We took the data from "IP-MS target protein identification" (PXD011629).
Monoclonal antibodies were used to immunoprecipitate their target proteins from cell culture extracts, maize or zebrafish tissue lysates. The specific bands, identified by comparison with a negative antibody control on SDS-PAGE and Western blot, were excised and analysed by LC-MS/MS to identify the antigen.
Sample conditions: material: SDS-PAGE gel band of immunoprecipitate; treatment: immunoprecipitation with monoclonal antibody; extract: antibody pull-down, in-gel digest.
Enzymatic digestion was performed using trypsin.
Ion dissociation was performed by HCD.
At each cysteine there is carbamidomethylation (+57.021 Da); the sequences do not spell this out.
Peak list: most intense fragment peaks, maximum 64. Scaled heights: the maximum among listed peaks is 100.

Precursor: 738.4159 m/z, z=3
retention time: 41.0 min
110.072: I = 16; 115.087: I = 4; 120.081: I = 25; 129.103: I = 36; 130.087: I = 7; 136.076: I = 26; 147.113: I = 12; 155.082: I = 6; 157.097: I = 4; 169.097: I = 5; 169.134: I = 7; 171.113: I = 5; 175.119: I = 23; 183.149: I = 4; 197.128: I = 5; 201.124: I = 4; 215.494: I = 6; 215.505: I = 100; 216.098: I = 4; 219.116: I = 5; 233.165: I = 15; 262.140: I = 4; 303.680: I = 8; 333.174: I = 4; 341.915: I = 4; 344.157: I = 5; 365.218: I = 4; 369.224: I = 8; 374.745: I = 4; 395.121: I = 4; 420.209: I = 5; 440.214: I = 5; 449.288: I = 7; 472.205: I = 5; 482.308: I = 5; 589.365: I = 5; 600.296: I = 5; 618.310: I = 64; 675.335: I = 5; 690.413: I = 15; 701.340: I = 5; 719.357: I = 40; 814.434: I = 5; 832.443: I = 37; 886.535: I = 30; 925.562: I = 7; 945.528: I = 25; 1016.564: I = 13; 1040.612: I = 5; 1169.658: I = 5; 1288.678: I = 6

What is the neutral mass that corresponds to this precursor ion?
Applying (m/z − 1.00728) × 3 yields 2212.226 Da.

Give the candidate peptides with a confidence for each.
- AKRPLM[Oxidation]VLGSQALLTPTSADK, 0.99

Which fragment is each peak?
y1-H2O 129.103 | y1-NH3 130.087 | y1 147.113 | y2 262.140 | y3 333.174 | int GSQA 344.157 | y4 420.209 | int PTSAD 472.205 | y6-H2O 600.296 | y6 618.310 | y7-H2O 701.340 | y7 719.357 | y8-H2O 814.434 | y8 832.443 | b8 925.562 | y9 945.528 | y10 1016.564 | y13 1288.678

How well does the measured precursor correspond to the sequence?
Calculated m/z 738.4156 implies an error of +0.4 ppm.

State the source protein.
2-hydroxyacyl-CoA lyase 2 (ILVBL, A1L0T0, Homo sapiens), residues 283 to 303.

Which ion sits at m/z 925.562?
m/z 925.562: b8, the first 8 residues (AKRPLMVL), charge 1+.